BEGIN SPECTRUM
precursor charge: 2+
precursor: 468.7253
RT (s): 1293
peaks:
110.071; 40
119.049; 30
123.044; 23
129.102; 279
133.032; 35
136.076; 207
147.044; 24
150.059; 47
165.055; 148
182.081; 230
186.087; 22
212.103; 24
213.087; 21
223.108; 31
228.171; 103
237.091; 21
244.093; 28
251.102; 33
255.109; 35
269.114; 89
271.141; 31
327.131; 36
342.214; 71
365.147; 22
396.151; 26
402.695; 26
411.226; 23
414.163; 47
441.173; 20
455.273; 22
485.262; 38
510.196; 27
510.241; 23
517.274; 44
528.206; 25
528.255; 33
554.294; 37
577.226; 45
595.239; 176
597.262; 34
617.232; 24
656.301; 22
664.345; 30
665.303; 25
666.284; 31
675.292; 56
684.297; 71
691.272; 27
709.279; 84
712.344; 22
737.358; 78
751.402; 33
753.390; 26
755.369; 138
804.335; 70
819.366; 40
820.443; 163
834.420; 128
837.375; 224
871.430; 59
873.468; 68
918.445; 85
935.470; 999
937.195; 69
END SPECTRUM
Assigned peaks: imm Y = 136.076, y1 = 182.081, b2 = 228.171, y2-H2O = 251.102, y2 = 269.114, int. NPD = 327.131, b3 = 342.214, y4-H2O = 365.147, int. PDGGS = 414.163, b5 = 554.294, y6-H2O = 577.226, y6 = 595.239, y7-H2O = 691.272, y7 = 709.279, b8-H2O = 737.358, b8 = 755.369, y8-H2O = 819.366, y8 = 837.375
Likeliest peptide: VKNPDGGSY [almost certain]
Theoretical neutral mass: 935.4349 Da | Error: +1.3 ppm | Matched intensity: 35% | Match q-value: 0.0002 | Source protein: 2'-5'-oligoadenylate synthase-like protein (OASL, Q15646) | Residues: 438-446

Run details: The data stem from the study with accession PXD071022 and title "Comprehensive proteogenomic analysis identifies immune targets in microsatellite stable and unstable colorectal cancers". Material from Homo sapiens was analysed. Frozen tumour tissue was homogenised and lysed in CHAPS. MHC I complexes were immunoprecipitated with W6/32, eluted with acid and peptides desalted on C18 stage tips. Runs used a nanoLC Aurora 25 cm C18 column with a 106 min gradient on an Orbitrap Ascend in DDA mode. Conditions of this sample: material: primary tumor tissue (colon); clinical group: colorectal adenocarcinoma; extract: HLA class I peptides (W6/32 immunoprecipitation). No protease step here; the peptides were measured undigested. Measured on Orbitrap Ascend.